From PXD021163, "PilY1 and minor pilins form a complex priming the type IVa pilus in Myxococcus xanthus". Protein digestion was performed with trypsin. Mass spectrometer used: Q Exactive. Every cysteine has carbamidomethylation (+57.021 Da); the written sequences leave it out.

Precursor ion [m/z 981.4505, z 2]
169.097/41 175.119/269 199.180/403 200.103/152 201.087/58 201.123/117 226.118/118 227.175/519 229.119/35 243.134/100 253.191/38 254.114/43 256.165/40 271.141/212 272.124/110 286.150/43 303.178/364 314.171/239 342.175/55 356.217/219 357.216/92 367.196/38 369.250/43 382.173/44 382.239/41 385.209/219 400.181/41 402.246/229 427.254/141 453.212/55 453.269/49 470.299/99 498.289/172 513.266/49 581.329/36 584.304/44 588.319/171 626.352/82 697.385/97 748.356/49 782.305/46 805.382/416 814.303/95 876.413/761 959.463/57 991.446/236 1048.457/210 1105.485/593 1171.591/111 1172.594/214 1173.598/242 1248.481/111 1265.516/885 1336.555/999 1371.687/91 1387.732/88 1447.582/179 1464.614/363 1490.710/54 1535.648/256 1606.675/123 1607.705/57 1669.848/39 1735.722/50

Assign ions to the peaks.
175.119 y(1) +R, 303.178 y(2) +Q, 402.246 y(3) +V, 588.319 y(4) +W, 748.356 y(5) +C, 805.382 y(6) +G, 876.413 y(7) +A, 991.446 y(8) +N[+0.9840], 1048.457 y(9) +G, 1105.485 y(10) +G, 1265.516 y(11) +C, 1336.555 y(12) +A, 1464.614 y(13) +Q, 1535.648 y(14) +A, 1606.675 y(15) +A, 1735.722 y(16) +E, 227.175 b(2) +LL, 356.217 b(3) +E, 427.254 b(4) +A, 498.289 b(5) +A, 626.352 b(6) +Q, 697.385 b(7) +A, 286.150 y(2)-NH3, 1248.481 y(11)-NH3, 1447.582 y(13)-NH3, 199.180 a(2), 470.299 a(5), 200.103 AQ internal, 201.087 EA internal, 243.134 LE internal, 254.114 EAA-H2O internal, 271.141 AAQ internal, 272.124 EAA internal, 314.171 LEA internal, 342.175 AAQA internal, 385.209 LEAA internal, 400.181 EAAQ internal

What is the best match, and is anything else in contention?
LLEAAQACGGN[+0.9840]AGCWVQR
ID confidence: secure, 99%

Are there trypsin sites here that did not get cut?
Zero.

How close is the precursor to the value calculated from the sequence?
-1.0 ppm, based on a calculated m/z of 981.4515.

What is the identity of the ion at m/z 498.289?
The ion observed at m/z 498.289 is b(5). It represents the first 5 residues (LLEAA), charge 1+.